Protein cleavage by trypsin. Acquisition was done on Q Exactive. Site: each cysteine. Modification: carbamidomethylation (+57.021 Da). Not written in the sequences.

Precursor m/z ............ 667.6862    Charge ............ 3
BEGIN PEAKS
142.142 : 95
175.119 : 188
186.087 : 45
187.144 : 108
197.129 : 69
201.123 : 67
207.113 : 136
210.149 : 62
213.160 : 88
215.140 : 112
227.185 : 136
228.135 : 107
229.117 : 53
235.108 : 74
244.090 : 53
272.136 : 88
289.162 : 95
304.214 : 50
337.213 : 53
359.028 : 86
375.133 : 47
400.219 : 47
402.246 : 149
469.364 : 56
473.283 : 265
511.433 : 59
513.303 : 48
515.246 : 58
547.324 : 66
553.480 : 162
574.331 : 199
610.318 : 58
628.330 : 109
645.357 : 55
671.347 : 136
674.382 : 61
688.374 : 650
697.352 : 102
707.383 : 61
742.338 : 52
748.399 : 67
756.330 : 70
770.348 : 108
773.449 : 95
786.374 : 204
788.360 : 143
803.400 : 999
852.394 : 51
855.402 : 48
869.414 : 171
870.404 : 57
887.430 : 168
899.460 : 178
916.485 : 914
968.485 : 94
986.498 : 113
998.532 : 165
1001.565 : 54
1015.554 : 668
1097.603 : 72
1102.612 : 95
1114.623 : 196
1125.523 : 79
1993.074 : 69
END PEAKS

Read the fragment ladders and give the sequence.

The precursor at m/z 667.6862, charge 3+, has a neutral mass of 2000.037 Da.

y-ion ladder, read starting at the C-terminus, from H2O plus a proton (19.018):
y1 175.119: +156.101 = R
y2 289.162: +114.043 = N
y3 402.246: +113.084 = L/I
y4 473.283: +71.037 = A
y5 574.331: +101.048 = T
y6 688.374: +114.043 = N
y7 803.400: +115.026 = D
y8 916.485: +113.085 = L/I
y9 1015.554: +99.069 = V
y10 1114.623: +99.069 = V
Mass difference, last y ion to MH+: 886.42 = residues not identified by this step

Reading the b ions from the N-terminus, with a proton (1.007) as the start:
b2 215.140: +214.133 = tentatively L/I + T, order unknown
b 513.303: +298.163 = residues not identified by this step
b 628.330: +115.027 = D
b 788.360: +160.030 = C(+57.02)
b 887.430: +99.070 = V
b 986.498: +99.068 = V

The steps fix [gap 214.133][gap 298.163]DCVVVLDNTALNR, where a mass stands for residues that they leave open. Mass does not tell L from I, so L stands for either.

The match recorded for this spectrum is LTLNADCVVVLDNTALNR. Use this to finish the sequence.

214.133 = LT (calculated 214.132)
298.163 = LNA (calculated 298.164)
Calculated mass 2000.036 Da; observed 2000.037 Da.

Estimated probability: 99%
Annotated peaks: 803.400 y7; 916.485 y8; 1015.554 y9; 688.374 y6; 473.283 y4; 786.374 y7-17; 574.331 y5; 1114.623 y10; 175.119 y1; 899.460 y8-17; 869.414 b8-18; 887.430 b8; 998.532 y9-17; 402.246 y3; 788.360 b7; 671.347 y6-17; 986.498 b9; 215.140 b2; 628.330 b6; 770.348 b7-18; 187.144 a2; 228.135 int LN; 289.162 y2; 968.485 b9-18; 213.160 int VL; 272.136 y2-17; 1097.603 y10-17; 197.129 b2-18; 201.123 int LD-28; 610.318 b6-18; 870.404 b8-17; 229.117 int LD; 513.303 b5; 375.133 int DCV; 400.219 int TLNA; 186.087 int NA